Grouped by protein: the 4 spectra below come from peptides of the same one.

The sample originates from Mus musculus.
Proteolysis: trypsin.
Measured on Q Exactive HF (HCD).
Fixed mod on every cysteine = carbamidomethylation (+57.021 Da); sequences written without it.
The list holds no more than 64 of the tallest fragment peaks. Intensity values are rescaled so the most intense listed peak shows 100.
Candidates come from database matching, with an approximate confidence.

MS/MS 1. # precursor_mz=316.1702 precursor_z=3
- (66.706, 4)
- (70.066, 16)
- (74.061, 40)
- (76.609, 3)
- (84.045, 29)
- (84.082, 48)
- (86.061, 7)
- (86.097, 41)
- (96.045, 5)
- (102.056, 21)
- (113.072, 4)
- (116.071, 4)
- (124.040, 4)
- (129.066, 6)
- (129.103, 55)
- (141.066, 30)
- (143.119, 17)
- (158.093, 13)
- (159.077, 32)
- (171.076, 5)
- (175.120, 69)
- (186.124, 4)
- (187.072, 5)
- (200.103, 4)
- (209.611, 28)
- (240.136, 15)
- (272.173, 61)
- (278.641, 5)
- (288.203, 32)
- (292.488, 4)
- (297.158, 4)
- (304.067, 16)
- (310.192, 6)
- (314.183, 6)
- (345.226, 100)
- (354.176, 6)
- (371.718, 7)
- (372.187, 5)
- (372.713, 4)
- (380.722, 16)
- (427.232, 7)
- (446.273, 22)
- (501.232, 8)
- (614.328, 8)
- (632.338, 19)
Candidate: GEKGETGLR
How sure: 99%
Competing matches: nothing close
Fragment assignments: imm. T 74.061; imm. E-H2O 84.045; imm. K-NH3 84.082; imm. L/I 86.097; imm. E 102.056; y1-NH3+ 158.093; a2+ 159.077; y1+ 175.120; int(KG) 186.124; b2+ 187.072; y2+ 288.203; b3-H2O+ 297.158; y3+ 345.226; b4-H2O+ 354.176; y7-H2O++ 371.718; b4+ 372.187; y7++ 380.722; y4+ 446.273; b5+ 501.232; y6-H2O+ 614.328; y6+ 632.338

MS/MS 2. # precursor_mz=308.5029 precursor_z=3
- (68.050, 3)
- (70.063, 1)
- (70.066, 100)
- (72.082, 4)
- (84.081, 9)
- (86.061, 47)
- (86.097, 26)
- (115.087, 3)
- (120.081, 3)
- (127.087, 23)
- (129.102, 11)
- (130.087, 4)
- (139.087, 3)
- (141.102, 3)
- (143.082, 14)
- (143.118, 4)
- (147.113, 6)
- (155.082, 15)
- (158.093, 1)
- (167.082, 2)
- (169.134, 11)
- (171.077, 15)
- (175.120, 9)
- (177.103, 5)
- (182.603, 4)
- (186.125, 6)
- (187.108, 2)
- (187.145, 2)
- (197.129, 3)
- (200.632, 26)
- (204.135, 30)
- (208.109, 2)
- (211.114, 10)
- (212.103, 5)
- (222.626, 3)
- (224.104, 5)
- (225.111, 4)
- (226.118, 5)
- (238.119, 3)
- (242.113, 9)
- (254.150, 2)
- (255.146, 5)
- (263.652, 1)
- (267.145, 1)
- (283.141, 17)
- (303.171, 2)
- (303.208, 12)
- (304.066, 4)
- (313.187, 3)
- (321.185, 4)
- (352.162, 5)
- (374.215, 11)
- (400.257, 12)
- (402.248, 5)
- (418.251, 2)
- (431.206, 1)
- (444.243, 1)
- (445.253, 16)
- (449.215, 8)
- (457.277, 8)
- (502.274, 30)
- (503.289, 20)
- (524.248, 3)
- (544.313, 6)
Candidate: GPAGPSGPVGK
How sure: 99%
Competing matches: nothing close
Fragment assignments: imm. P 70.066; imm. V 72.082; imm. K-NH3 84.081; a2+ 127.087; y1-H2O+ 129.102; y1-NH3+ 130.087; y1+ 147.113; b2+ 155.082; int(PV-CO) 169.134; y2-H2O+ 186.125; y2-NH3+ 187.108; int(PV) 197.129; y4++ 200.632; y2+ 204.135; b3-H2O+ 208.109; int(GPS-H2O) 224.104; b3+ 226.118; int(GPS) 242.113; int(GPV) 254.150; a4+ 255.146; y6-H2O++ 263.652; b4+ 283.141; y7++ 321.185; y4+ 400.257; b6-H2O+ 449.215; y5+ 457.277; b7+ 524.248; y6+ 544.313

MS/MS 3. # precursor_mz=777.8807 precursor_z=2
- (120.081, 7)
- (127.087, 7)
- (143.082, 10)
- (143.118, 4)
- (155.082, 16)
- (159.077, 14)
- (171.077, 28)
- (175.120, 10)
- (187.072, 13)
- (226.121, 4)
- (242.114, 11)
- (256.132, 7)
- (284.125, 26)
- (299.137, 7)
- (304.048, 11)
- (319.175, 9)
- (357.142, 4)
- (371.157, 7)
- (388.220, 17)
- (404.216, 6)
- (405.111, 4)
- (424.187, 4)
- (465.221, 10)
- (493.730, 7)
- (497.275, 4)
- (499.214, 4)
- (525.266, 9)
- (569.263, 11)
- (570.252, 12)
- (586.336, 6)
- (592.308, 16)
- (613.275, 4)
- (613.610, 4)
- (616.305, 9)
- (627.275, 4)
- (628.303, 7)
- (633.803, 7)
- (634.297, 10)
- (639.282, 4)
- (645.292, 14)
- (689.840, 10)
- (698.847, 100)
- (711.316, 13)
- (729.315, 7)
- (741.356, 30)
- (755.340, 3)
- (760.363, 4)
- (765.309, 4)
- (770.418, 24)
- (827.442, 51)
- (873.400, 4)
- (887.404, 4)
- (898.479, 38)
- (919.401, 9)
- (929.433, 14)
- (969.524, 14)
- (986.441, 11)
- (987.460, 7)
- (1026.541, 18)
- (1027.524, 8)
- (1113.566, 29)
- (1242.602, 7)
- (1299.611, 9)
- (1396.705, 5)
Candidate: GTPGESGAAGPSGPIGSR
How sure: 99%
Competing matches: nothing close
Fragment assignments: int(PG-CO) 127.087; int(AA) 143.082; int(PG) 155.082; b2+ 159.077; y1+ 175.120; int(GE) 187.072; int(AGP) 226.121; int(GPS) 242.114; b3+ 256.132; int(PGE) 284.125; int(GPSG) 299.137; y3+ 319.175; int(PGES) 371.157; b5-H2O+ 424.187; int(PGESGA) 499.214; y6+ 586.336; b8-H2O+ 639.282; y16-H2O++ 689.840; y16++ 698.847; y8+ 770.418; y9+ 827.442; y10+ 898.479; y11+ 969.524; y12+ 1026.541; y13+ 1113.566; y14+ 1242.602; y16+ 1396.705

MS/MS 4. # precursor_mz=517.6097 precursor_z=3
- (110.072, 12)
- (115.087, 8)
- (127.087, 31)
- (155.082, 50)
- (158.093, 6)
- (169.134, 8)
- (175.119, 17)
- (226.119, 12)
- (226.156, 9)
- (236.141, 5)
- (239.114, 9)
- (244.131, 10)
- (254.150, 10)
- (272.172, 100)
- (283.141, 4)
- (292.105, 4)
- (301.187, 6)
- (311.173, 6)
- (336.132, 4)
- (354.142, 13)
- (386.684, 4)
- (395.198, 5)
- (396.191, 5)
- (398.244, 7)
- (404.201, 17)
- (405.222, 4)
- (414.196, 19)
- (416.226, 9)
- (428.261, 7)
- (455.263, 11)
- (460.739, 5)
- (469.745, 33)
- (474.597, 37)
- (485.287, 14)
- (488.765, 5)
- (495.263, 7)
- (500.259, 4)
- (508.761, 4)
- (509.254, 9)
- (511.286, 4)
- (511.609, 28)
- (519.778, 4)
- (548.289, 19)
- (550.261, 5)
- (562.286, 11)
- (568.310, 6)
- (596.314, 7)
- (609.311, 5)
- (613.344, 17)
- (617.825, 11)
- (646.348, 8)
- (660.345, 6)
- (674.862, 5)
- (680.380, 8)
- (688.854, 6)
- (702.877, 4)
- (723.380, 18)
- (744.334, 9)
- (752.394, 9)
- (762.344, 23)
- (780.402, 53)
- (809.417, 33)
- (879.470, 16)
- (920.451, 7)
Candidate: EGIRGPRGDQGPVGR
How sure: 99%
Competing matches: nothing close
Fragment assignments: y1-NH3+ 158.093; y1+ 175.119; int(GPV) 254.150; int(QGP) 283.141; int(GPVG) 311.173; y4+ 428.261; b9-H2O++ 460.739; b9++ 469.745; y14+++ 474.597; y5+ 485.287; p-H2O+++ 511.609; y10++ 519.778; y11++ 548.289; b11++ 562.286; y6-NH3+ 596.314; y6+ 613.344; y12-NH3++ 617.825; b13++ 660.345; b14++ 688.854; y14-NH3++ 702.877

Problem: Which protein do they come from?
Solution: Collagen alpha-2(I) chain (Col1a2, Q01149).

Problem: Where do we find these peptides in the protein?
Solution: GTPGESGAAGPSGPIGSR (598-615), GEKGETGLR (661-669), EGIRGPRGDQGPVGR (822-836), GPAGPSGPVGK (1060-1070).

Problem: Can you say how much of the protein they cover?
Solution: The sequence coverage is 53 of 1372 residues, equal to 4%.